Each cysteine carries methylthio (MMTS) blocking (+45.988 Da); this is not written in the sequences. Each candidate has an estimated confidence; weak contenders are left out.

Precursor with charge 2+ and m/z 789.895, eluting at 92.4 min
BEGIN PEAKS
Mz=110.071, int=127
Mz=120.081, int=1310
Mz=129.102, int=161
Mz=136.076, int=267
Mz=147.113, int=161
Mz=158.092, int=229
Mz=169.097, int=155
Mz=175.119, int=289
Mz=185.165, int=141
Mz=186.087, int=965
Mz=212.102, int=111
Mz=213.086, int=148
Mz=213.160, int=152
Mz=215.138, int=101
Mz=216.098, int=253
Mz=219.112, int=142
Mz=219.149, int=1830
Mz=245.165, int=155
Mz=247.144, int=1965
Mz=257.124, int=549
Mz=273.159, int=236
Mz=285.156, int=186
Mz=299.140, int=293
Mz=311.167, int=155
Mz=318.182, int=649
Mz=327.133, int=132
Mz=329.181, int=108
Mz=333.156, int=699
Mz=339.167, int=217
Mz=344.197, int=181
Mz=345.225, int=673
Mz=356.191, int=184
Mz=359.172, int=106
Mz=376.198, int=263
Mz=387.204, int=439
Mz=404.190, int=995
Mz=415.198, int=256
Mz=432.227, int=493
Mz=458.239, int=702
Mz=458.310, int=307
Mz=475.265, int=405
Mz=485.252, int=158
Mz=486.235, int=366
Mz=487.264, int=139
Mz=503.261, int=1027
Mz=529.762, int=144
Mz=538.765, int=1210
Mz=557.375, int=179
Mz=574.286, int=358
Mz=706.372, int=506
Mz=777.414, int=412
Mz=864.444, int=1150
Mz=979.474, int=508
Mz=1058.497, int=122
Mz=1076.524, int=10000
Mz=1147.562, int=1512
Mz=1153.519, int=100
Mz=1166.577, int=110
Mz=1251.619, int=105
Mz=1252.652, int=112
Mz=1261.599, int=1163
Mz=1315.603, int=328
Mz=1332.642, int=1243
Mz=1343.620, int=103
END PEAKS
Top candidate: VFANAPDSACVIGLR
Estimated confidence: very strong, 99%
Not ruled out: none in contention
Molecular formula: C68H111N19O20S2
Calculated monoisotopic mass: 1577.7694 Da
Intensity explained: 86%
Cleavages seen: 12 of 14
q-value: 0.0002
Source protein: ATP-dependent 6-phosphofructokinase, liver type (Pfkl, P30835)
Location: 699-713
Taxon: Rattus norvegicus
Precursor neutral mass: 1577.775 Da
Annotated peaks: 120.08 = F immonium, 158.09 = y1-NH3, 169.10 = internal-AP, 175.12 = y1, 185.17 = internal-VI-CO, 186.09 = internal-AN, 213.09 = internal-PD, 213.16 = internal-VI, 219.11 = internal-FA, 219.15 = a2, 247.14 = b2, 257.12 = internal-ANA, 318.18 = b3, 333.16 = internal-FAN, 345.23 = y3, 404.19 = internal-FANA, 415.20 = b4-NH3, 432.23 = b4, 458.31 = y4, 475.27 = a5, 485.25 = b5-H2O, 486.24 = b5-NH3, 503.26 = b5, 529.76 = y10-H2O++, 538.77 = y10++, 557.38 = y5, 574.29 = y11++, 706.37 = y6, 777.41 = y7, 864.44 = y8, 979.47 = y9, 1076.52 = y10, 1147.56 = y11, 1261.60 = y12, 1315.60 = y13-NH3, 1332.64 = y13

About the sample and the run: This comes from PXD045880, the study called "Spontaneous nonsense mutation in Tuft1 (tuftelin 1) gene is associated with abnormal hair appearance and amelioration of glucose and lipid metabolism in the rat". The biological material was derived from Rattus norvegicus. Conditions of this sample: strain: BXH6 recombinant inbred; material: liver; genotype: Tuft1 nonsense mutant. Digestion protease: trypsin. The peptide ions were fragmented by HCD; the mass spectrometer was Orbitrap Exploris 480.